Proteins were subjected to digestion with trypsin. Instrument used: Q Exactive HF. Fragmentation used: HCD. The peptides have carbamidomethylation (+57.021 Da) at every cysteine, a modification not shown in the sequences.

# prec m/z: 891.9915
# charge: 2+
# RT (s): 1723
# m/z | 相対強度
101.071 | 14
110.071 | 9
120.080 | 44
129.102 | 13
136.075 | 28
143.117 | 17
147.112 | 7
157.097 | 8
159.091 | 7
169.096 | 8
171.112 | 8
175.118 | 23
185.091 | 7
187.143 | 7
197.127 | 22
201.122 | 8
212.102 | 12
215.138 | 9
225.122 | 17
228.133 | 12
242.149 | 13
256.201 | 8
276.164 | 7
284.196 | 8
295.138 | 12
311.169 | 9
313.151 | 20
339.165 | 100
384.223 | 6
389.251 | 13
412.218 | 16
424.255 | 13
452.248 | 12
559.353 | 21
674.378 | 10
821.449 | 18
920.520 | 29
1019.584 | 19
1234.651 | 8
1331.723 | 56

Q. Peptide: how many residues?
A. It contains 16 residues.

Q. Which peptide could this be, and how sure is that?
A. [-17.0265]-QLNLPSQVVFDAVLTR
How sure: 0.99
Other contenders: -

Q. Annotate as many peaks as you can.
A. imm. Q = 101.071 | imm. F = 120.080 | AV-CO internal = 143.117 | PS-CO internal = 157.097 | AV internal = 171.112 | y1 = 175.118 | PS internal = 185.091 | LT-CO internal = 187.143 | a2 = 197.127 | LT internal = 215.138 | b2 = 225.122 | LN internal = 228.133 | y2 = 276.164 | AVL internal = 284.196 | PSQ-H2O internal = 295.138 | a3 = 311.169 | PSQ internal = 313.151 | b3 = 339.165 | y3 = 389.251 | NLPS internal = 412.218 | a4 = 424.255 | b4 = 452.248 | y5 = 559.353 | y6 = 674.378 | y7 = 821.449 | y8 = 920.520 | y9 = 1019.584 | y12 = 1331.723

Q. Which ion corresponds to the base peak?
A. What appears at m/z 339.165 is b3, namely the first 3 residues (QLN), charge 1+.

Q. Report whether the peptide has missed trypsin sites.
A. No missed cleavages.

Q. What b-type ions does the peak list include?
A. b2, b3 and b4.

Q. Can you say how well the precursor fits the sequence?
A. The calculated m/z is 891.9911, so the error is +0.5 ppm.